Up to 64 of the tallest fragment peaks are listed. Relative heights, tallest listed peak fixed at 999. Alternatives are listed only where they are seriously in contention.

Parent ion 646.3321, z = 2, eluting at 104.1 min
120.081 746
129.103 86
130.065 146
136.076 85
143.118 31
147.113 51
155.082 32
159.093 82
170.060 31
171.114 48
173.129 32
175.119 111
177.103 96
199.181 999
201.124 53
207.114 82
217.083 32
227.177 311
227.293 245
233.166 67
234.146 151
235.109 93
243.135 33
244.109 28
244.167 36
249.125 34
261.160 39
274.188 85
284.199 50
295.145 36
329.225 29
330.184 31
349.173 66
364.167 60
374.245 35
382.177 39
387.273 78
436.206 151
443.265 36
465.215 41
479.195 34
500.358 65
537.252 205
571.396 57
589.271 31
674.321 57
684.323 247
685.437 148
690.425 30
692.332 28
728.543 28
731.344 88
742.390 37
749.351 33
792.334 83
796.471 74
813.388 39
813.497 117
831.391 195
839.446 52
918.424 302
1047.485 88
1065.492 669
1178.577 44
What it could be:
1) LIFSFFTSDSK | 0.99
Mods: none; Molecular formula: C62H90N12O18; Calculated mass: 1290.6496 Da; Error: +0.0 ppm; Cleavages seen: 10 of 10; Species: Arabidopsis thaliana; Measured neutral mass: 1290.650 Da; Order taken from the database: none
Annotation: y1+ at 147.113; y2+ at 234.146; y3+ at 349.173; y4+ at 436.206; y5+ at 537.252; y6+ at 684.323; y7+ at 831.391; y8+ at 918.424; y9+ at 1065.492; y10+ at 1178.577; b2+ at 227.177; b3+ at 374.245; y1-H2O+ at 129.103; y7-H2O+ at 813.388; y9-H2O+ at 1047.485; b4-H2O+ at 443.265; a2+ at 199.181; int(FS-CO) at 207.114; int(IF-CO) at 233.166; int(FS) at 235.109; int(FT) at 249.125; int(IF) at 261.160; int(FF) at 295.145; int(FSF-H2O) at 364.167; int(FSF) at 382.177; imm F at 120.081

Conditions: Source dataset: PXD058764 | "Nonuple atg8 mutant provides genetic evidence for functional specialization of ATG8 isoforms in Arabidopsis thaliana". The specimen is from Arabidopsis thaliana. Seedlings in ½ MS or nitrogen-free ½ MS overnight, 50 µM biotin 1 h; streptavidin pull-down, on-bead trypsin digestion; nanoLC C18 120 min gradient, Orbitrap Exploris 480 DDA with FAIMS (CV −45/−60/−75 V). Sample details: strain: Col-0; material: seedlings, 7-day-old; extract: streptavidin pull-down of biotinylated proteins, on-bead trypsin digest. For digestion, trypsin was used. Peptides were fragmented with HCD and the spectra were recorded on Orbitrap Exploris 480.